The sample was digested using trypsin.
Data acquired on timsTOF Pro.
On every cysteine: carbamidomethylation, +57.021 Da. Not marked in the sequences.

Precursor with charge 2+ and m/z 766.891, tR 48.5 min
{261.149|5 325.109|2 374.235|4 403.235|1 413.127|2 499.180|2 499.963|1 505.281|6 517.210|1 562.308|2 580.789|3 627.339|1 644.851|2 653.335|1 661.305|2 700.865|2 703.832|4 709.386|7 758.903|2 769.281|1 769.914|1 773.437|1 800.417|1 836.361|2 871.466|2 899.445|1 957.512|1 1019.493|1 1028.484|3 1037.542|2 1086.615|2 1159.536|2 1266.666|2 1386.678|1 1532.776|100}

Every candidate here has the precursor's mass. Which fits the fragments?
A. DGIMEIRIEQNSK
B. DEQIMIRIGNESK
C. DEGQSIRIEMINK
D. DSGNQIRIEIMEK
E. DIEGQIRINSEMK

Result: C, DEGQSIRIEMINK. b and y ions matched to peaks: 2 for A, 3 for B, 8 for C, 2 for D and 2 for E.

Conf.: high, 99%
Assigned peaks: y12^2 709.386 | y4 505.281 | y2 261.149 | y3 374.235 | b9 1028.484 | b10 1159.536 | b4-17 413.127 | y9-17 1086.615 | y11^2 644.851 | y12-17^2 700.865 | b5-18 499.180 | b12 1386.678 | b8 899.445